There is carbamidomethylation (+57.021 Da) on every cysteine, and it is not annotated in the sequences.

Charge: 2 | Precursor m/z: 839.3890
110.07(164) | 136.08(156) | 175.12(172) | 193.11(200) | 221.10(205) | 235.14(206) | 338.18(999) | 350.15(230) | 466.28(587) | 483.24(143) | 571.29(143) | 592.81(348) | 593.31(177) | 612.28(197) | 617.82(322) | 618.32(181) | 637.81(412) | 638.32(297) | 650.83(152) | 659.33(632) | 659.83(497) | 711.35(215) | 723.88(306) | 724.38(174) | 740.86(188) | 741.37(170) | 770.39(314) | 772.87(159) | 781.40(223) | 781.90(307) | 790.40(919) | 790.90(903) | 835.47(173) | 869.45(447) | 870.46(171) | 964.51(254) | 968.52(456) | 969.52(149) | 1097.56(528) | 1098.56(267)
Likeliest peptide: VAS(ph)RCGGTLPGFGYR, 0.70; alternatively VASRCGGT(ph)LPGFGYR, 0.20
Positional isomers that this scan does not fully resolve.
Neutral mass: 1676.763 Da
Annotated peaks (top candidate): {"y1": 175.12, "y11²⁺": 592.81, "b6": 711.35, "b8": 869.45, "y14-H3PO4²⁺": 740.86, "b9-H2O": 964.51, "a4": 466.28, "b3 or y2": 338.18, "p-H3PO4²⁺": 790.40, "Y immonium": 136.08, "b8 13C": 870.46}

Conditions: Recorded for this sample: run type: standard; material: synthetic phosphopeptide library; library pool: 4. Fragment masses are of low resolution, good to about 0.5 m/z. These are synthetic peptides, not a digest.